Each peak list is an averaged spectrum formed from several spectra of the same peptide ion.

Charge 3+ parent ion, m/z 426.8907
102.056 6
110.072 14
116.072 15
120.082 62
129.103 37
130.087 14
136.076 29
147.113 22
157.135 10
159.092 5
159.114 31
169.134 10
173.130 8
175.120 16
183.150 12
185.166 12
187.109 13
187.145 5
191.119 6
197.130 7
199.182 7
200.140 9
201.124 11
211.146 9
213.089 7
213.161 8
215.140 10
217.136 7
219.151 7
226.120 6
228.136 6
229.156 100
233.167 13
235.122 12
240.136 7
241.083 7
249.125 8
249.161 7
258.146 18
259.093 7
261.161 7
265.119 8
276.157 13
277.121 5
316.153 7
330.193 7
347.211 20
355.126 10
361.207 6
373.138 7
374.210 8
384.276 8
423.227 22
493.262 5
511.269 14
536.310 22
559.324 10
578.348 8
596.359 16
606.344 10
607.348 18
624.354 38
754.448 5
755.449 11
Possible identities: {"SVEENLALFEK": 0.99}
PTMs: none
Formula: C57H91N13O20
Monoisotopic mass: 1277.6503 Da
Explained intensity: 34%
Backbone bonds with an ion: 7 of 10
From protein: Glutamine--tRNA ligase (glnS, P00962)
Residues: 150-160
Residues whose order the peaks leave open: S1-V2, E4-L6
Peak assignments: 102.056 E immonium | 120.082 F immonium | 129.103 y1-H2O | 130.087 y1-NH3 | 147.113 y1 | 159.114 a2 | 187.109 b2 | 258.146 y2-H2O | 276.157 y2 | 316.153 b3 | 355.126 EEN-H2O internal | 373.138 EEN internal | 423.227 y3 | 536.310 y4 | 607.348 y5

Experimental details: Source species: Escherichia coli. Precursors were fragmented using HCD.